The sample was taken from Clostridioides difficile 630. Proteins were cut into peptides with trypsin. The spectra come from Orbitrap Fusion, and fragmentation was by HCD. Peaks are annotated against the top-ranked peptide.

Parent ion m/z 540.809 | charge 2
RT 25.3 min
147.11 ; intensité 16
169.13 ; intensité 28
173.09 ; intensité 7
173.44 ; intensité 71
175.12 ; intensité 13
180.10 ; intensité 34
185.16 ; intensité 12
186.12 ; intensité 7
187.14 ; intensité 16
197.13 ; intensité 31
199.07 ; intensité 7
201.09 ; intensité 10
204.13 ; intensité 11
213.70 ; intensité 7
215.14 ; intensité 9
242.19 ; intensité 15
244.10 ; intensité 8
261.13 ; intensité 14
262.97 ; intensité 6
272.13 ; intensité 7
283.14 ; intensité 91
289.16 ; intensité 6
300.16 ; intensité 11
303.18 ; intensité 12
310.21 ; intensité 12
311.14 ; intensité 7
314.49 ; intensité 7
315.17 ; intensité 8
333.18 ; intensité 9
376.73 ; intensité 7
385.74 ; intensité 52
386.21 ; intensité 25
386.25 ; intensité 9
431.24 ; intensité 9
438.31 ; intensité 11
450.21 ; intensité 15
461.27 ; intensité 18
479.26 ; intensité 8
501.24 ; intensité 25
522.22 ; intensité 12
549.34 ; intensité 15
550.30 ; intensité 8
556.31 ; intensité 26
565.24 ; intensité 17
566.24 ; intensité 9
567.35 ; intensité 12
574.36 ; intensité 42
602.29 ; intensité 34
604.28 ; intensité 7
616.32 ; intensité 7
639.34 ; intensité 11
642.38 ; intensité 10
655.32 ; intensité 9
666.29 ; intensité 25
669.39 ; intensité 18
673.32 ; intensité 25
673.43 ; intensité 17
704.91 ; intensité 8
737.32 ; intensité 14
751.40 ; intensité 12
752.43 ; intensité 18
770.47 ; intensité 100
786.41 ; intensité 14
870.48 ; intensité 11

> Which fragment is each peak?
y1 = 147.11; y2 = 204.13; y3 = 333.18; y4 = 461.27; y5 = 574.36; y6 = 673.43; y7 = 770.47; y7^2 = 385.74; b2 = 311.14; y2-18 = 186.12; y3-18 = 315.17; a2 = 283.14; int. PVL = 310.21; int. PVLK = 438.31; int. PVLKE = 567.35

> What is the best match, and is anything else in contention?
{"YFPVLKEGK": "99%"}

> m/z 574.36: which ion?
m/z 574.36, ion y5, the last 5 residues (LKEGK), charge 1+.